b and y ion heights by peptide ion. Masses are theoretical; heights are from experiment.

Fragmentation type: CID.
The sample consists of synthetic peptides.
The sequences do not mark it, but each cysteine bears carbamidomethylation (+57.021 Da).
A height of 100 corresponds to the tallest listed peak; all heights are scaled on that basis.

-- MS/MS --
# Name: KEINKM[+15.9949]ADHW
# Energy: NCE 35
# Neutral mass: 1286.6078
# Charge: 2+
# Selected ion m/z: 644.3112
MZ, I [%], annotation
205.097, 1, y1
258.145, 3, b2
342.156, 29, y2
371.229, 5, b3
416.223, 1, b7++
457.183, 4, y3
473.737, 2, b8++
485.272, 1, b4
515.742, 7, y8++
528.220, 18, y4
542.266, 100, b9++
580.264, 42, y9++
613.367, 53, b5
675.255, 8, y5
803.350, 7, y6
831.439, 1, b7
917.393, 9, y7
946.466, 32, b8
1030.477, 12, y8
1083.525, 2, b9
1159.520, 5, y9

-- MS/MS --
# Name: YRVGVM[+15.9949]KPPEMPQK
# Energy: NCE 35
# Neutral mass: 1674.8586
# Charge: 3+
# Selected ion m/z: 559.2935
MZ, I [%], annotation
275.171, 2, y2
288.169, 2, b5++
316.657, 2, y5++
320.172, 5, b2
361.686, 2, b6++
365.184, 6, y6++
372.224, 6, y3
413.710, 100, y7++
419.240, 2, b3
425.734, 8, b7++
474.260, 19, b8++
476.262, 8, b4
477.758, 5, y8++
503.265, 15, y4
522.787, 4, b9++
551.275, 34, y9++
575.330, 10, b5
587.308, 15, b10++
600.809, 1, y10++
629.320, 4, y11++
632.307, 4, y5
652.828, 24, b11++
678.854, 4, y12++
701.354, 6, b12++
722.365, 32, b6
729.360, 24, y6
756.905, 6, y13++
765.384, 22, b13++
826.413, 49, y7
850.460, 32, b7
954.508, 2, y8

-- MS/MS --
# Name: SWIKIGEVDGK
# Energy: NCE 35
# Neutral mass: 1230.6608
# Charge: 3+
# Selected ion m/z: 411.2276
MZ, I [%], annotation
204.134, 8, y2
274.119, 36, b2
387.203, 2, b3
418.230, 1, y4
423.240, 6, y8++
479.782, 100, y9++
515.298, 8, b4
547.272, 2, y5
572.822, 6, y10++
604.294, 2, y6
717.378, 6, y7

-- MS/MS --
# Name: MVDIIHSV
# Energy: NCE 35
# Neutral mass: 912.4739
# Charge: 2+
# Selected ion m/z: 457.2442
MZ, I [%], annotation
205.118, 4, y2
228.134, 5, y4++
231.116, 30, b2
342.177, 9, y3
346.143, 13, b3
355.189, 4, b6++
391.724, 5, y7++
398.705, 30, b7++
568.345, 9, y5
572.311, 3, b5
683.372, 100, y6
709.370, 5, b6
782.441, 11, y7
796.402, 8, b7

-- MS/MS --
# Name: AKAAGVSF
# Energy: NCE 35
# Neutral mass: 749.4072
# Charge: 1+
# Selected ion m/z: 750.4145
MZ, I [%], annotation
253.118, 6, y2
271.176, 14, b3
342.214, 8, b4
352.187, 2, y3
399.235, 8, b5
409.208, 3, y4
480.245, 19, y5
498.303, 100, b6
551.282, 14, y6
585.336, 45, b7
679.377, 2, y7

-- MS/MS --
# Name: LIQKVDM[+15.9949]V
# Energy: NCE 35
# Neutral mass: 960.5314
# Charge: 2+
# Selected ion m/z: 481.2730
MZ, I [%], annotation
227.175, 34, b2
265.122, 5, y2
349.216, 1, b6++
355.234, 11, b3
368.189, 9, y6++
380.149, 5, y3
422.733, 28, b7++
424.731, 8, y7++
582.397, 6, b5
607.312, 16, y5
697.424, 6, b6
735.371, 100, y6
844.460, 8, b7
848.455, 3, y7

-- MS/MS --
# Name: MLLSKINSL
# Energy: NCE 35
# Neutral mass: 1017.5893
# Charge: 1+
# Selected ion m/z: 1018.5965
MZ, I [%], annotation
358.216, 6, b3
445.248, 10, b4
446.261, 2, y4
573.343, 24, b5
574.356, 15, y5
661.388, 24, y6
686.427, 98, b6
774.472, 22, y7
800.470, 48, b7
887.556, 100, y8

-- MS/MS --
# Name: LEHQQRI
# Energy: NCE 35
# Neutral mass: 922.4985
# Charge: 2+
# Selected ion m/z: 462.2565
MZ, I [%], annotation
243.134, 4, b2
288.203, 4, y2
341.193, 100, y5++
380.193, 11, b3
396.709, 22, b6++
405.714, 27, y6++
416.262, 8, y3
508.251, 4, b4
544.320, 20, y4
636.310, 2, b5
681.379, 13, y5

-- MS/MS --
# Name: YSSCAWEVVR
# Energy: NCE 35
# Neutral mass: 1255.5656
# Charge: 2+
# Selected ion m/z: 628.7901
MZ, I [%], annotation
251.103, 20, b2
274.187, 24, y2
338.135, 4, b3
344.692, 5, y5++
373.256, 31, y3
380.211, 1, y6++
460.226, 11, y7++
498.165, 19, b4
502.298, 62, y4
503.742, 64, y8++
547.258, 13, y9++
569.202, 19, b5
688.378, 100, y5
755.282, 19, b6
759.415, 66, y6
884.324, 14, b7
919.445, 44, y7
983.393, 18, b8
1006.477, 91, y8
1082.461, 18, b9
1093.510, 15, y9